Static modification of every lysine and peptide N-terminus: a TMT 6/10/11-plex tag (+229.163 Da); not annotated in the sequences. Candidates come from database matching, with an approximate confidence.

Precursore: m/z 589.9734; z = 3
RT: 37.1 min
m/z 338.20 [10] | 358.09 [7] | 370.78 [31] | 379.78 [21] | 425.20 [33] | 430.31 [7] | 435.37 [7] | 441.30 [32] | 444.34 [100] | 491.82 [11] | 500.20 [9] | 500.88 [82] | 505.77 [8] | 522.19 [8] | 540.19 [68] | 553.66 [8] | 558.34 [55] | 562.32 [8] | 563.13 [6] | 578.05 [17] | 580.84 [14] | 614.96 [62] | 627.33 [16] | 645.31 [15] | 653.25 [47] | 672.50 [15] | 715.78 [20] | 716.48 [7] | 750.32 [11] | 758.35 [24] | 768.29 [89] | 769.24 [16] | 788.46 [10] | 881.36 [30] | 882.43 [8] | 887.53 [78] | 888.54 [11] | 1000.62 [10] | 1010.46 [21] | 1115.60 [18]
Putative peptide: TVQSLEIDLDSM(+31.99)R [good, 90%]
PTMs: dioxidation on M12
Molecular formula: C70[13C]4H127N18[15N]O28S
Theoretical neutral mass: 1766.8923 Da
Error: +3.4 ppm
Cleavages seen: 9 of 12
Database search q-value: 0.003
Protein: Keratin, type I cytoskeletal 18 (KRT18, P05783)
Protein's organism: Homo sapiens
Stretches of unproven order: T1-V2, Q3-S4, M12-R13
Assignments:
m/z 338.20 [10] = y(2) | 358.09 [7] = ? | 370.78 [31] = ? | 379.78 [21] = b(5)^2 | 425.20 [33] = y(3) | 430.31 [7] = b(2) | 435.37 [7] = b(6)-H2O^2 | 441.30 [32] = y(7)^2 | 444.34 [100] = b(6)^2 | 491.82 [11] = b(7)-H2O^2 | 500.20 [9] = ? | 500.88 [82] = b(7)^2 | 505.77 [8] = y(8)^2 | 522.19 [8] = y(4)-H2O | 540.19 [68] = y(4) | 553.66 [8] = ? | 558.34 [55] = b(3) or b(8)^2 | 562.32 [8] = y(9)^2 | 563.13 [6] = ? | 578.05 [17] = ? | 580.84 [14] = ? | 614.96 [62] = b(9)^2 | 627.33 [16] = b(4)-H2O | 645.31 [15] = b(4) | 653.25 [47] = y(5) | 672.50 [15] = b(10)^2 | 715.78 [20] = b(11)^2 | 716.48 [7] = ? | 750.32 [11] = y(6)-H2O | 758.35 [24] = b(5) | 768.29 [89] = y(6) | 769.24 [16] = y(6) iso1 | 788.46 [10] = b(12)-H2O^2 | 881.36 [30] = y(7) | 882.43 [8] = y(7) iso1 | 887.53 [78] = b(6) | 888.54 [11] = b(6) iso1 | 1000.62 [10] = b(7) | 1010.46 [21] = y(8) | 1115.60 [18] = b(8)

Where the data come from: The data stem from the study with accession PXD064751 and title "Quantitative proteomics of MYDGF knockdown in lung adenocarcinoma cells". Species of origin: Homo sapiens. Protease used: trypsin. Instrument: Orbitrap Fusion Lumos (fragmentation by CID). Low-resolution MS/MS; allow 0.5 m/z on fragment masses.